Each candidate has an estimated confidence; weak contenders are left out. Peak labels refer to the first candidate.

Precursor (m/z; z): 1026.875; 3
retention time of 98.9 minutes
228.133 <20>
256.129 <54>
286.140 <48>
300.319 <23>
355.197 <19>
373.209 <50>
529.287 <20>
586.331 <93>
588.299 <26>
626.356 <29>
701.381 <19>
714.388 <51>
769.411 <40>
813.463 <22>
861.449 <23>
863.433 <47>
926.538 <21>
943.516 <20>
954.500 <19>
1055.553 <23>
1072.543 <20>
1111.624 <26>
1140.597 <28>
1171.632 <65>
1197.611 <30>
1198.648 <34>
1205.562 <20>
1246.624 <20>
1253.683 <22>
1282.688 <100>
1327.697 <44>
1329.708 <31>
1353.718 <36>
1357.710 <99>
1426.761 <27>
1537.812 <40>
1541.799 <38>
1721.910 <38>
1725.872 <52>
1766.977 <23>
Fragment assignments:
y(5)	588.299
y(6)	701.381
y(8)	943.516
y(9)	1072.543
y(11)	1282.688
y(12)	1353.718
y(14)	1537.812
y(14)²⁺	769.411
y(16)	1721.910
y(16)²⁺	861.449
y(17)²⁺	954.500
y(20)²⁺	1140.597
y(22)²⁺	1253.683
b(4)	373.209
b(11)	1171.632
b(11)²⁺	586.331
b(12)	1357.710
b(14)	1541.799
b(16)	1725.872
b(16)²⁺	863.433
y(5)-NH3²⁺	286.140
b(4)-H2O	355.197
PSA internal	256.129
Best candidate: TASLAELISREWPSPSAPIEEILSQPEK (90%)
Molecular formula: C137H220N34O46
Cleavages seen: 12 of 27
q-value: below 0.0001
Measured neutral mass: 3077.603 Da
Order not shown by the fragments: T1-L4, A5-E6, S9-E11, P13-S14, P15-S16, P18-I19, E21-I22, S24-K28

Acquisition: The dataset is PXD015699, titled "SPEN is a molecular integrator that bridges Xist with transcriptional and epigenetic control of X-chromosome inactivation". The sample under study is from Mus musculus. Conditions of this sample: material: nuclear extract; extract: GFP-trap immunoprecipitate. The peptides result from digestion with trypsin. The fragmentation method was HCD, and the measurements were made on Q Exactive HF-X.